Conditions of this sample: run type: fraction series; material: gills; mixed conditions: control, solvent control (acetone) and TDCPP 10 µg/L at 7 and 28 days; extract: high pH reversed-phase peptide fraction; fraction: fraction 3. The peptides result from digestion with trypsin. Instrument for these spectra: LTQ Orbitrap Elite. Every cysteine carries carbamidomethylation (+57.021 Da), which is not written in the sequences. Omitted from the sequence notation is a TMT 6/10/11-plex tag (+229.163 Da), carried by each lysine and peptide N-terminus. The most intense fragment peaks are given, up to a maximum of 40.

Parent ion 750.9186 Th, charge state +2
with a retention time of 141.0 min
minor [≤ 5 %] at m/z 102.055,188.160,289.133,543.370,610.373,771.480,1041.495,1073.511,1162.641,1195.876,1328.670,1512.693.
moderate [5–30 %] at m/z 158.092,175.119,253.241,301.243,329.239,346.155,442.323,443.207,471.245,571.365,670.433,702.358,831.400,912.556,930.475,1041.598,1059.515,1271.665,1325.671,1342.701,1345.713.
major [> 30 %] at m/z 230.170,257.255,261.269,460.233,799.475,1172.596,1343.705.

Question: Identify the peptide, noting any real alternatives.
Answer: VLEVEIEPGMR, secure

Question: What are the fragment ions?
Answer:
102.055	Imm-E
158.092	y(1)-NH3
175.119	y(1)
230.170	whole tag
289.133	y(2)-NH3
301.243	a(1)
329.239	b(1)
346.155	y(3)-NH3
442.323	b(2)
443.207	y(4)-NH3
460.233	y(4)
471.245	LEVE internal
543.370	a(3)
571.365	b(3)
670.433	b(4)
702.358	y(6)
771.480	a(5)
799.475	b(5)
831.400	y(7)
912.556	b(6)
930.475	y(8)
1041.495	y(9)-H2O
1041.598	b(7)
1059.515	y(9)
1172.596	y(10)

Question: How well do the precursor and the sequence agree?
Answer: The calculated m/z is 750.9183, so the error is +0.4 ppm.